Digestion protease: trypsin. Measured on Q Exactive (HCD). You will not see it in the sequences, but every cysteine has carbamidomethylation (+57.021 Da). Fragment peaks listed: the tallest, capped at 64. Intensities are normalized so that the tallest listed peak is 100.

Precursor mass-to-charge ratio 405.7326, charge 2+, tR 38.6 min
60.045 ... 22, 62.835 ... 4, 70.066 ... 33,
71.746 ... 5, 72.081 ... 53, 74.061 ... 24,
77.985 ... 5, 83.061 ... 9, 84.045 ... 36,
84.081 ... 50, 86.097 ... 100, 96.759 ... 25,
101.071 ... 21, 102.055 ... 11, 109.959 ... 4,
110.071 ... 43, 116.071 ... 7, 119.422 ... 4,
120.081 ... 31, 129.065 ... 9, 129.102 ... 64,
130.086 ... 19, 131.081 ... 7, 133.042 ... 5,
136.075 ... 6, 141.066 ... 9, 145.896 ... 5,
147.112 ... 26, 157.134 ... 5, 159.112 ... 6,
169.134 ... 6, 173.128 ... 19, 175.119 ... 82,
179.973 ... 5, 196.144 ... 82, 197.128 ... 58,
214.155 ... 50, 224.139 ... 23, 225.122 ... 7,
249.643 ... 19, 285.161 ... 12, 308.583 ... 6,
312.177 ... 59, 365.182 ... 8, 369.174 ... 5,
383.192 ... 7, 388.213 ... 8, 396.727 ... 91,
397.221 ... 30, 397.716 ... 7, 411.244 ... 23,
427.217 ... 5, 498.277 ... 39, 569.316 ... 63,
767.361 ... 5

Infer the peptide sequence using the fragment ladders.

In neutral form, the 2+ precursor at m/z 405.7326 has a mass of 809.451 Da.

y-ion series, C-terminus onward, starting at 19.018 (water plus a proton):
y1 175.119: +156.101 = R
y2 312.177: +137.058 = H
y3 411.244: +99.067 = V
y4 498.277: +87.033 = S
y5 569.316: +71.039 = A
Mass difference, last y ion to MH+: 241.14 = possibly L/I + Q

So far the sequence reads [241.14 Da]ASVHR, with masses in place of the unread parts.

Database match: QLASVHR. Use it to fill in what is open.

241.14 Da is QL, whose residues add up to 241.143.
The peptide's calculated mass is 809.451 Da.

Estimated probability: 99%
Fragment matches:
175.12: y1
312.18: y2
411.24: y3
498.28: y4
249.64: y4^2+
569.32: y5
285.16: y5^2+
224.14: b2-H2O
225.12: b2-NH3
383.19: b4-NH3
101.07: a1
214.16: a2
396.73: prec-H2O^2+
397.22: prec-NH3^2+
60.05: immonium S
72.08: immonium V
84.05: immonium Q-NH3
86.10: immonium L/I
110.07: immonium H